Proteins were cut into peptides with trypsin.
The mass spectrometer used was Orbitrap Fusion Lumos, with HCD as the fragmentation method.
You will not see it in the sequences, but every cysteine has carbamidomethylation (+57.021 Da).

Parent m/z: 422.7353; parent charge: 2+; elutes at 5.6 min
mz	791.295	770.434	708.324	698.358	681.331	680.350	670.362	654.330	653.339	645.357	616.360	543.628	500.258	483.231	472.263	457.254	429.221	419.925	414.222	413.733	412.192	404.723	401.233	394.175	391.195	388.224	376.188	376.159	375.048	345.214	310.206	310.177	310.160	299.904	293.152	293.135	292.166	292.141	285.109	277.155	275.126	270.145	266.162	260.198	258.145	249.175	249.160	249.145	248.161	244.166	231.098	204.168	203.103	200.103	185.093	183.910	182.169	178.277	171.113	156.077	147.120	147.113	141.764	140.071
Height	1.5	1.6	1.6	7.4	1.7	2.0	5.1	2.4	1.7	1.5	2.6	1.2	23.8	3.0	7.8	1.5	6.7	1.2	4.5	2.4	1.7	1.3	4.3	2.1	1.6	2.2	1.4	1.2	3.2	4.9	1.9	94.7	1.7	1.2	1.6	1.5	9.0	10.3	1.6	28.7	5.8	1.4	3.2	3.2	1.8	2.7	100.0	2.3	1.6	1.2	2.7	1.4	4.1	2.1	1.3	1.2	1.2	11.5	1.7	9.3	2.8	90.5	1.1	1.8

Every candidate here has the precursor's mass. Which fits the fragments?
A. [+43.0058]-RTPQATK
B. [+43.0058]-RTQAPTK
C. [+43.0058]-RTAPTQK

(B)
How many b and y ions does each candidate match? 4 for A, 7 for B and 3 for C.

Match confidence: very likely, 85%
Marked peaks:
* 147.113 = y1
* 248.161 = y2
* 270.145 = int APT
* 345.214 = y3
* 412.192 = b3-NH3
* 413.733 = precursor-H2O²⁺
* 414.222 = precursor-NH3²⁺
* 429.221 = b3
* 472.263 = a4
* 483.231 = b4-NH3
* 500.258 = b4
* 645.357 = y6
* 670.362 = a6
* 680.350 = b6-H2O
* 681.331 = b6-NH3
* 698.358 = b6